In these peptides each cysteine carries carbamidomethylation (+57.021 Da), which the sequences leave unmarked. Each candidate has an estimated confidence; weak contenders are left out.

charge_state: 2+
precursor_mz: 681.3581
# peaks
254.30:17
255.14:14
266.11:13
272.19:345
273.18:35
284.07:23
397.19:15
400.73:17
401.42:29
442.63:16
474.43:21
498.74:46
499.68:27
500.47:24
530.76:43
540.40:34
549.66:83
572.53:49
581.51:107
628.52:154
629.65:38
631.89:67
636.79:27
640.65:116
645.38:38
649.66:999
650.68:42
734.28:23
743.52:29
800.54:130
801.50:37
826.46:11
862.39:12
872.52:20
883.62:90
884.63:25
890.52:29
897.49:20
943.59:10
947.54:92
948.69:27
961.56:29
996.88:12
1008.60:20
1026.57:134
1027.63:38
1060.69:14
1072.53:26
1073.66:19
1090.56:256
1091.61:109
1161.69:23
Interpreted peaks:
- y2, 272.19
- y3, 401.42
- y5, 628.52
- y6, 743.52
- y7, 800.54
- y8, 947.54
- y8++, 474.43
- y9++, 530.76
- y10, 1161.69
- y10++, 581.51
- y11++, 631.89
- b7, 734.28
- b9, 961.56
- b10, 1090.56
- b3-H2O, 284.07
- b9-H2O, 943.59
- b10-H2O, 1072.53
- y5 isotope, 629.65
- y7 isotope, 801.50
- y8 isotope, 948.69
- b10 isotope, 1091.61
Sequence: VTTLM[Oxidation]GDKVEPR (0.99)
Chemical formula: C57H100N16O20S | Theoretical neutral mass: 1360.7021 Da | Precursor error: -0.3 ppm | Explained intensity: 44% | Protein match: DNA topoisomerase 4 subunit B (parE, Q59192) | Organism: Bacillus subtilis | Observed mass: 1360.702 Da | Stretches of unproven order: K8-V9, P11-R12

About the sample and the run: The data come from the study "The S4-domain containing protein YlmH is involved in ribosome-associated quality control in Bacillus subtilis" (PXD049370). Sample source (organism): Bacillus subtilis subsp. subtilis str. 168. Sample conditions: strain: 168; material: cells; medium: LB; extract: anti-FLAG affinity pull-down, in-gel tryptic digest. Protein digestion was performed with trypsin. Instrument: Q Exactive Plus. Fragment masses are of low resolution, good to about 0.5 m/z.